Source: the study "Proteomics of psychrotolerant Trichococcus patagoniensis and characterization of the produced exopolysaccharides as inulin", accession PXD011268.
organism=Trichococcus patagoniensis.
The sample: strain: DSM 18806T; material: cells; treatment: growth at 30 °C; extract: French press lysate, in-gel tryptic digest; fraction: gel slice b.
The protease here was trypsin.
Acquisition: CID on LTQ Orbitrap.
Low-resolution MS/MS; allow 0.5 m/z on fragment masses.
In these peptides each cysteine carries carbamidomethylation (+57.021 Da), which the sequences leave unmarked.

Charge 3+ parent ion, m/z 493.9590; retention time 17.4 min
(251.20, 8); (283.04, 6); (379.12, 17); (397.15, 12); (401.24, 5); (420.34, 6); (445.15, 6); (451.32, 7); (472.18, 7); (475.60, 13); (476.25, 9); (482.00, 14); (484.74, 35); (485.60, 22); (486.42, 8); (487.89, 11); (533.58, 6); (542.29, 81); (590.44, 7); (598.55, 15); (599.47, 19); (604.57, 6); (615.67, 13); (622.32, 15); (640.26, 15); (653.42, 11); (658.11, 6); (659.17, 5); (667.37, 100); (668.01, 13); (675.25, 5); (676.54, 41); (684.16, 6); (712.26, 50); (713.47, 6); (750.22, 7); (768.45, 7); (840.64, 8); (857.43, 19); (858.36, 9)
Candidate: RTVEILKQDLHK (0.99)
Molecular formula: C65H114N20O19
Precursor error: -1.2 ppm
Share of listed intensity explained: 51%
Bonds covered: 5 of 11
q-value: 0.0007
Protein match: ATP synthase subunit alpha (atpA, A0A2T5IN56)
Position in protein: 415-426
Species: Trichococcus patagoniensis
Residues the ladder does not order: R1-L6, L10-H11
Fragment matches:
667.37 b11²⁺
542.29 b9²⁺
712.26 b6
484.74 b8²⁺
640.26 y5
622.32 y5-H2O
397.15 y3
653.42 y11-H2O²⁺
840.64 b7
768.45 y6